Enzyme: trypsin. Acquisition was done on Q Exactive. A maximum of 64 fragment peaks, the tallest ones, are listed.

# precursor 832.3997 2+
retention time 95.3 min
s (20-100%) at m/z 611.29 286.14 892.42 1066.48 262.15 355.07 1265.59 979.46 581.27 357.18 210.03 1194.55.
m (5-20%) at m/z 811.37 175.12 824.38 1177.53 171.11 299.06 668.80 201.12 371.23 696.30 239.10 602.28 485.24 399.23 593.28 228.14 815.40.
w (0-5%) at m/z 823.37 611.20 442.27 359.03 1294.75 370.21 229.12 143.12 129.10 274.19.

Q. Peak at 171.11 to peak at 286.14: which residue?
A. The peaks are 115.03 apart, matching aspartate (D) with residue mass 115.03.

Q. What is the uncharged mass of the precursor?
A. Multiplying (m/z − 1.00728) by 2 gives a neutral mass of 1662.785 Da.

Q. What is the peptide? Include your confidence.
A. GLDIAQSSPVDGFDSR
Confidence: 99%

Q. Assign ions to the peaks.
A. 175.12 -> y1 +R; 262.15 -> y2 +S; 581.27 -> y5 +GFD; 696.30 -> y6 +D; 892.42 -> y8 +PV; 979.46 -> y9 +S; 1066.48 -> y10 +S; 1194.55 -> y11 +Q; 1265.59 -> y12 +A; 171.11 -> b2 +GL; 286.14 -> b3 +D; 399.23 -> b4 +I; 143.12 -> a2; 371.23 -> a4; 201.12 -> internal LD-CO; 229.12 -> internal LD